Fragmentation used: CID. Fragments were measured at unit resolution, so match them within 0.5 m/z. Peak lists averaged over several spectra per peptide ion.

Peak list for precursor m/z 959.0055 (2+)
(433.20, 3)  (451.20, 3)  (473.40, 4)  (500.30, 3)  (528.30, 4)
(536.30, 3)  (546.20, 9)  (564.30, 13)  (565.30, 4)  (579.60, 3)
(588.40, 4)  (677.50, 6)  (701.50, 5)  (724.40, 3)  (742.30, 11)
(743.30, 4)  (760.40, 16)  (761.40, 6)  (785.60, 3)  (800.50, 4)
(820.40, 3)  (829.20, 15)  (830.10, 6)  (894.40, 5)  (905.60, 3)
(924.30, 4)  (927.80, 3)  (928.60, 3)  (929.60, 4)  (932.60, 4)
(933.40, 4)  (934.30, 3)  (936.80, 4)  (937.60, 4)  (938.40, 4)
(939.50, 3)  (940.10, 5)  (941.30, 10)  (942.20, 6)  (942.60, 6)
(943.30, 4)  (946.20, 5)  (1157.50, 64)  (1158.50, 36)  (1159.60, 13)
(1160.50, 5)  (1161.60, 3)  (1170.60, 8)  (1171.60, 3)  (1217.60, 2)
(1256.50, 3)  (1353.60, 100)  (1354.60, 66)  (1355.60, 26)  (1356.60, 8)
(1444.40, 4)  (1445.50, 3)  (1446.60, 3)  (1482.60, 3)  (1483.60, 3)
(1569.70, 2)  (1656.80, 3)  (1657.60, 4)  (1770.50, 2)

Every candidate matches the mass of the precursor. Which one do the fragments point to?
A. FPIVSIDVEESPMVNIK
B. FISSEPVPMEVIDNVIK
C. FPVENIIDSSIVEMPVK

Option B, FISSEPVPMEVIDNVIK.

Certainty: secure
Assignments:
y(4)	473.40
a(5)	536.30
b(5)-H2O	546.20
b(5)	564.30
b(5) 13C	565.30
y(5)	588.40
y(12)^2	677.50
y(6)	701.50
b(7)-H2O	742.30
b(7)-H2O 13C	743.30
b(7)	760.40
b(7) 13C	761.40
y(14)^2	785.60
y(7)	800.50
y(15)^2	829.20
y(8)	929.60
y(10)	1157.50
y(10) 13C	1158.50
y(12)	1353.60
y(12) 13C	1354.60
y(14)	1569.70
y(15)	1656.80